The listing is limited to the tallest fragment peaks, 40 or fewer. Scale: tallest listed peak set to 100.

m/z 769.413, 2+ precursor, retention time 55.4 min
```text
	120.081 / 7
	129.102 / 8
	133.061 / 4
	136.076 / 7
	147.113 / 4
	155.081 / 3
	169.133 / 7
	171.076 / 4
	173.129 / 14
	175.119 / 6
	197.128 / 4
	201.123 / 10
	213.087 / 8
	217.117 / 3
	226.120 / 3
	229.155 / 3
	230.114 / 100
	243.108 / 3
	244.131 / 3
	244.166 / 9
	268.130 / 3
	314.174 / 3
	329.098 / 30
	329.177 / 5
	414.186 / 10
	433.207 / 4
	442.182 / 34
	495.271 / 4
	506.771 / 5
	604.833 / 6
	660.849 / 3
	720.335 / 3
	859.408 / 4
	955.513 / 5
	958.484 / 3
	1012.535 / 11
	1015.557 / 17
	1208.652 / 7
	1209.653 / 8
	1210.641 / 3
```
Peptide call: SLEPVGPQYLAHAR
Probability: 0.90
Other contenders: -
Elemental formula: C69H108N20O20 | Backbone bonds with an ion: 5 of 13 | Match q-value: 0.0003 | Observed mass: 1536.811 Da | Order not fixed by the main ion series: S1-L2, P4-V5, P7-A13
Fragment annotation:
```text
	120.081 / 7 unassigned
	129.102 / 8 unassigned
	133.061 / 4 unassigned
	136.076 / 7 Imm-Y
	147.113 / 4 unassigned
	155.081 / 3 unassigned
	169.133 / 7 unassigned
	171.076 / 4 unassigned
	173.129 / 14 a2
	175.119 / 6 y1
	197.128 / 4 unassigned
	201.123 / 10 b2
	213.087 / 8 unassigned
	217.117 / 3 unassigned
	226.120 / 3 unassigned
	229.155 / 3 unassigned
	230.114 / 100 unassigned
	243.108 / 3 unassigned
	244.131 / 3 unassigned
	244.166 / 9 unassigned
	268.130 / 3 unassigned
	314.174 / 3 unassigned
	329.098 / 30 unassigned
	329.177 / 5 unassigned
	414.186 / 10 unassigned
	433.207 / 4 unassigned
	442.182 / 34 unassigned
	495.271 / 4 unassigned
	506.771 / 5 y9(2+)
	604.833 / 6 y11(2+)
	660.849 / 3 unassigned
	720.335 / 3 unassigned
	859.408 / 4 unassigned
	955.513 / 5 y8
	958.484 / 3 unassigned
	1012.535 / 11 y9
	1015.557 / 17 unassigned
	1208.652 / 7 y11
	1209.653 / 8 y11 iso1
	1210.641 / 3 unassigned
```

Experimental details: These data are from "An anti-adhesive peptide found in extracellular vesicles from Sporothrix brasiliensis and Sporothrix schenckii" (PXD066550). The sample material stems from Sporothrix sp. Peptides were produced with trypsin as the protease. Instrument = Orbitrap Exploris 480; fragmentation = HCD.